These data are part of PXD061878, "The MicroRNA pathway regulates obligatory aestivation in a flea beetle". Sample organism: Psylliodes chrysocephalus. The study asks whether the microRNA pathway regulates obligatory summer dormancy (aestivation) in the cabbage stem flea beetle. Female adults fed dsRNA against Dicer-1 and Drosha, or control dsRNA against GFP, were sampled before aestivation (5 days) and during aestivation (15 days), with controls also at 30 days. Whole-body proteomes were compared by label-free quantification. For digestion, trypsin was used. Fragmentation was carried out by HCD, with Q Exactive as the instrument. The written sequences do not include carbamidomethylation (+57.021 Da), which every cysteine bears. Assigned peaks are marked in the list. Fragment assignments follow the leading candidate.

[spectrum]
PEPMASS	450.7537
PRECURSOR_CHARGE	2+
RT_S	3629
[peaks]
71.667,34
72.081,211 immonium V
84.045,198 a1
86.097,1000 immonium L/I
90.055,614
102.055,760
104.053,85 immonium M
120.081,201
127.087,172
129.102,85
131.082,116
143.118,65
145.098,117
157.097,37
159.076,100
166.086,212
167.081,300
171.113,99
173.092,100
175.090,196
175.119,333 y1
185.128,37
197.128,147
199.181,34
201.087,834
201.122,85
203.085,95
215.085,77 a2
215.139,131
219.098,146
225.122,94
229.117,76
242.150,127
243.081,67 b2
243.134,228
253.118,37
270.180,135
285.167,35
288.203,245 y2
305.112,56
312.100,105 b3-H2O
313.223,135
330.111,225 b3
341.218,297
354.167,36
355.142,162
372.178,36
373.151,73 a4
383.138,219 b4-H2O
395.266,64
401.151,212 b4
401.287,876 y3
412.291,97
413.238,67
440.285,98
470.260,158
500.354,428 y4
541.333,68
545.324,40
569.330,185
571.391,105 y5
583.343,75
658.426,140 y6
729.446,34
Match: (pyro)-QMSAVLLR - near certain
Mods: cyclisation to pyroglutamate on the N-terminus
Monoisotopic mass: 899.4899 Da
Mass error: +3.3 ppm
Matched intensity: 39%
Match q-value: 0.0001
Protein's organism: Psylliodes chrysocephalus
Observed mass: 899.493 Da